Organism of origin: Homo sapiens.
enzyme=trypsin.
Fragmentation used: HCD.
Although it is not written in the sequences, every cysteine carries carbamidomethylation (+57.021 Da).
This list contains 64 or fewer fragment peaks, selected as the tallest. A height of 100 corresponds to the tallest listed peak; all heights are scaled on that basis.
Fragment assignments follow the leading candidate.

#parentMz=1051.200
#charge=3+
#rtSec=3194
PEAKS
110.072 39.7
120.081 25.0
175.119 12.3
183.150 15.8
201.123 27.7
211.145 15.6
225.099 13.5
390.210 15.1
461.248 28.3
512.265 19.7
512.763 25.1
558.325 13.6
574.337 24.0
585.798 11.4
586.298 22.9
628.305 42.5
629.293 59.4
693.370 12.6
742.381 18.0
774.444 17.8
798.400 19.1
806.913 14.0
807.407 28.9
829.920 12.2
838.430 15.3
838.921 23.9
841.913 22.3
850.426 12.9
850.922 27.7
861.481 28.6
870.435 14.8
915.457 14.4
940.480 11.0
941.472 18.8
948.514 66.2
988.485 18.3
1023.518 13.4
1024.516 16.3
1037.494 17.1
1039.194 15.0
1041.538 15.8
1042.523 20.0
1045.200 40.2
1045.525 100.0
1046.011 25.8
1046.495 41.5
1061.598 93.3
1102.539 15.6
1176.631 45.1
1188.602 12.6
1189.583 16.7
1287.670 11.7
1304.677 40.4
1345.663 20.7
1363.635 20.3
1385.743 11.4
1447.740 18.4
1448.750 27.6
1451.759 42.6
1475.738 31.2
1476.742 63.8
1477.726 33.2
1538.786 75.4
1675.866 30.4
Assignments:
175.119  y1
390.210  y3
461.248  y4
574.337  y5
774.444  y7
861.481  y8
948.514  y9
1061.598  y10
1176.631  y11
1304.677  y12
1451.759  y13
1538.786  y14
1675.866  y15
838.430  y15(2+)
629.293  b5
742.381  b6
870.435  b7
941.472  b8
1042.523  b9
1189.583  b10
1363.635  b12
1476.742  b13
807.407  b14(2+)
850.922  b15(2+)
988.485  b17(2+)
1046.011  b18(2+)
1102.539  b19(2+)
1287.670  y12-NH3
829.920  y15-NH3(2+)
1024.516  b9-H2O
512.763  b9-H2O(2+)
586.298  b10-H2O(2+)
1345.663  b12-H2O
798.400  b14-H2O(2+)
841.913  b15-H2O(2+)
915.457  b16-H2O(2+)
1037.494  b18-NH3(2+)
1448.750  a13
1045.200  precursor-H2O(3+)
1045.525  precursor-NH3(3+)
201.123  internal SI
225.099  internal HS
110.072  Imm-H
120.081  Imm-F
Top hit: RQ[+0.9840]VEDLQATFSSIHSFQDLSSSILAQSR
ID confidence: 95%
Molecular formula: C135H215N39O48